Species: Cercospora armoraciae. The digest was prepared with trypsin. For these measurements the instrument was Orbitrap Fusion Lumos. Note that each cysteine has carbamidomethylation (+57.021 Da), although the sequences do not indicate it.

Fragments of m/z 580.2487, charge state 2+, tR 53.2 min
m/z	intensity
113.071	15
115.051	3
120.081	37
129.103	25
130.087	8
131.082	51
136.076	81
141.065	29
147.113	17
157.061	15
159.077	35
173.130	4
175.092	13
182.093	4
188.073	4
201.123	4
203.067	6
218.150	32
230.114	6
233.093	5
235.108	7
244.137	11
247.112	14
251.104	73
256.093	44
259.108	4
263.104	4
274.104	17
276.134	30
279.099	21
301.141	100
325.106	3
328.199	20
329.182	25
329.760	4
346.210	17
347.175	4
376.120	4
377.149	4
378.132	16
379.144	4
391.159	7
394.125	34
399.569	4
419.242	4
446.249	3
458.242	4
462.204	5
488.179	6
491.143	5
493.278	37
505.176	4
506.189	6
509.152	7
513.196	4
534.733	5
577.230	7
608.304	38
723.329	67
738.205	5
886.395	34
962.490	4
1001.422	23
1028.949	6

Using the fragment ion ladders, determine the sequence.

Precursor m/z 580.2487 at 2+ works out to 1158.483 Da neutral mass.

y series, C-terminal residue first, counted from water plus a proton (19.018):
y1 147.113: +128.095 = K
y2 218.150: +71.037 = A
y3 346.210: +128.060 = Q
y4 493.278: +147.068 = F
y5 608.304: +115.026 = D
y6 723.329: +115.025 = D
y7 886.395: +163.066 = Y
y8 1001.422: +115.027 = D
End of the y ladder to MH+: 158.07 = a mass that would fit A + S, or G + T

b ions: N-terminus first, starting mass one proton (1.007):
b2 159.077: +158.070 = a mass that would fit A + S, or G + T
b3 274.104: +115.027 = D

That gives {158.070}DYDDFQAK; these steps do not settle the rest.

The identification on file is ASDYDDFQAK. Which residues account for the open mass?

- AS: calculated 158.069, observed 158.070
The peptide's calculated mass is 1158.483 Da.

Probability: 0.99
Ions assigned: [(136.076, "immonium Y"), (251.104, "DY-CO internal"), (723.329, "y6"), (131.082, "a2"), (256.093, "b3-H2O"), (608.304, "y5"), (120.081, "immonium F"), (493.278, "y4"), (159.077, "b2"), (394.125, "DYD internal"), (886.395, "y7"), (218.150, "y2"), (276.134, "FQ internal"), (141.065, "b2-H2O"), (329.182, "y3-NH3"), (129.103, "y1-H2O"), (1001.422, "y8"), (279.099, "DY internal"), (328.199, "y3-H2O"), (274.104, "b3"), (147.113, "y1"), (346.210, "y3"), (378.132, "DDF internal"), (130.087, "y1-NH3"), (391.159, "DFQ internal"), (235.108, "DF-CO internal"), (509.152, "DYDD internal"), (506.189, "DDFQ internal"), (203.067, "SD internal"), (347.175, "FQA internal"), (201.123, "y2-NH3"), (263.104, "DF internal")]